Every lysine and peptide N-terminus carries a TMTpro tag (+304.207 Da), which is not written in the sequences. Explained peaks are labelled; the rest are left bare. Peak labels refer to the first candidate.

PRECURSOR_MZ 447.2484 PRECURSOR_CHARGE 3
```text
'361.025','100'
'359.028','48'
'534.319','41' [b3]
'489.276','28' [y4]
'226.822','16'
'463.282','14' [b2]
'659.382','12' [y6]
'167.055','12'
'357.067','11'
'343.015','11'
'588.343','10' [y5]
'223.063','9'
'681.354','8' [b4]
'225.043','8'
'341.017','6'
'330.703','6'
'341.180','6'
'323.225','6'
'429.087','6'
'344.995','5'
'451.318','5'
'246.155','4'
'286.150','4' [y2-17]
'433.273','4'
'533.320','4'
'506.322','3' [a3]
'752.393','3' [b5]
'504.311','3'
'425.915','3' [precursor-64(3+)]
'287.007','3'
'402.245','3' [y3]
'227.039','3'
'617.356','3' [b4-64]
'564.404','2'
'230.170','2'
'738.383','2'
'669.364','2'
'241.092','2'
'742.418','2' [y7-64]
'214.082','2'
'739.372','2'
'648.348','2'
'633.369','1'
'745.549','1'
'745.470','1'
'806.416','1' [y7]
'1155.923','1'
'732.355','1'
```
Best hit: SAAM(ox)AVSVQR (firm, 99%)
Mods: oxidation on M4; Molecular formula: C49[13C]7H99N15[15N]2O18S; Calculated mass: 1338.7250 Da; Precursor error: -1.2 ppm; Cleavages seen: 6 of 9; From protein: Glutamate dehydrogenase (Bd0717, Q6MPX2); Protein positions: 402-411; Order not fixed by the main ion series: S1-A2, V8-R10

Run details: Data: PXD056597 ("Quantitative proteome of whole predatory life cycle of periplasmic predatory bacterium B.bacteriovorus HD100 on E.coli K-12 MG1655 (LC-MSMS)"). Sample from Bdellovibrio bacteriovorus HD100. Conditions of this sample: strain: HD100 and K-12 MG1655; material: cell pellet; genotype: wild type; medium: Ca/HEPES buffer. Proteins were subjected to digestion with trypsin. Source instrument: Orbitrap Fusion Lumos.